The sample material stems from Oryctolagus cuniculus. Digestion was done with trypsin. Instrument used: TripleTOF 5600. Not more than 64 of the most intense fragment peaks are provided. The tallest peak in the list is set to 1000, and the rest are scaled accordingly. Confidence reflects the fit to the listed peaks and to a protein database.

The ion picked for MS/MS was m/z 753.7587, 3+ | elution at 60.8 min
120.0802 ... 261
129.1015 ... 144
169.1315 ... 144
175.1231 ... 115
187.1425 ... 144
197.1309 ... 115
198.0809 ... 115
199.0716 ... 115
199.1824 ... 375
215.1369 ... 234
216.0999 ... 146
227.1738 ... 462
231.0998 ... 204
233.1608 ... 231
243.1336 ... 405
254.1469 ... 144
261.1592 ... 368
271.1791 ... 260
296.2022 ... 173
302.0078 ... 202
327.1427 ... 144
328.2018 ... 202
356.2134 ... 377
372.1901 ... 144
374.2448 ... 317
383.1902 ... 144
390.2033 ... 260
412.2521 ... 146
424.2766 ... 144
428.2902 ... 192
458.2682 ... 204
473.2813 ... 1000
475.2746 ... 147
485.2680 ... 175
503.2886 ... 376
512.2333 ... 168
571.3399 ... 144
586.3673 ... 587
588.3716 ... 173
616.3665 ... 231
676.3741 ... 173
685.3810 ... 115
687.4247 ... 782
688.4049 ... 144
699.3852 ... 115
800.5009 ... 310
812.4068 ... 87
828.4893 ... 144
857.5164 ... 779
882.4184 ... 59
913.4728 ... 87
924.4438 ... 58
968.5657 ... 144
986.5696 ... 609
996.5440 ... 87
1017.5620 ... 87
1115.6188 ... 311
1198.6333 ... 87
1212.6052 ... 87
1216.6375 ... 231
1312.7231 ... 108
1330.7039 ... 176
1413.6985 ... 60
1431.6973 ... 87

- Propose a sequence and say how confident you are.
  1. ILELFIVTNTEEGLTLGAGLR (0.98)

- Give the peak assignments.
  473.2813 → y5
687.4247 → y7
857.5164 → y9
986.5696 → y10
586.3673 → y6
227.1738 → b2
243.1336 → internal LE
356.2134 → b3
503.2886 → internal LELF
199.1824 → a2
261.1592 → internal LF
374.2448 → internal LFI
1115.6188 → y11
800.5009 → y8
120.0802 → immonium F
271.1791 → y2-NH3
390.2033 → internal ELF
215.1369 → internal LT
616.3665 → b5
1216.6375 → y12
328.2018 → y3-NH3
1330.7039 → y13
485.2680 → y10-NH3(2+)
588.3716 → a5
187.1425 → internal LT-CO
372.1901 → internal ELF-H2O
968.5657 → y10-H2O
1198.6333 → y12-H2O

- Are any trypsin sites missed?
  No, none.

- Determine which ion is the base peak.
  You are looking at y5 at m/z 473.2813, which corresponds to the last 5 residues (GAGLR), charge 1+.

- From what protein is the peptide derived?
  Aldehyde oxidase 3 (M1ZMP8), residues 289 to 309; number of other genes with the same peptide: 1.

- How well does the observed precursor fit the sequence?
  The computed m/z is 753.7580; the error is therefore +0.9 ppm.